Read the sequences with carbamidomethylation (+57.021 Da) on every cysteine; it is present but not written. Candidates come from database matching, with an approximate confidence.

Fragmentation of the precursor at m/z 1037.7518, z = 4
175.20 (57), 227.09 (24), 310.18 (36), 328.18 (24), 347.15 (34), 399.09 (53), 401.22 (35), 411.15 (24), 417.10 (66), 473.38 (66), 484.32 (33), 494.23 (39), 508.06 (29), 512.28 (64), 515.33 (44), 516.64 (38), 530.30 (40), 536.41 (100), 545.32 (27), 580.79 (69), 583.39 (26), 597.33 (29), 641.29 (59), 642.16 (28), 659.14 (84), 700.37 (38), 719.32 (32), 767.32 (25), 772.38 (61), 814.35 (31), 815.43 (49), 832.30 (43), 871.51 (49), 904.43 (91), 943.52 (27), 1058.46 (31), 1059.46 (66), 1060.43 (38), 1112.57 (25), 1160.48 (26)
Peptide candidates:
#1 NEQM[Oxidation]AELLSGALAPETLAESFIAVCGEQLDEN[Deamidated]GQNLIR	45%
Measured neutral mass: 4146.978 Da
What each peak is: 175.20 (y(1)+), 227.09 (b(2)-NH3+), 401.22 (y(3)+), 515.33 (y(4)+), 530.30 (y(9)++), 545.32 (b(10)++), 700.37 (y(6)+), 719.32 (b(6)+), 814.35 (b(7)-H2O+), 815.43 (y(7)+), 832.30 (b(7)+), 1059.46 (y(9)+), 1060.43 (y(9)+ isotope), 1160.48 (b(11)+)

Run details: Derived from Salmonella phage SPN3US. Conditions of this sample: material: cells; medium: M9CA medium with glucose. The digestion used trypsin. Mass spectrometer used: Orbitrap Fusion Lumos. Fragment masses are of low resolution, good to about 0.5 m/z.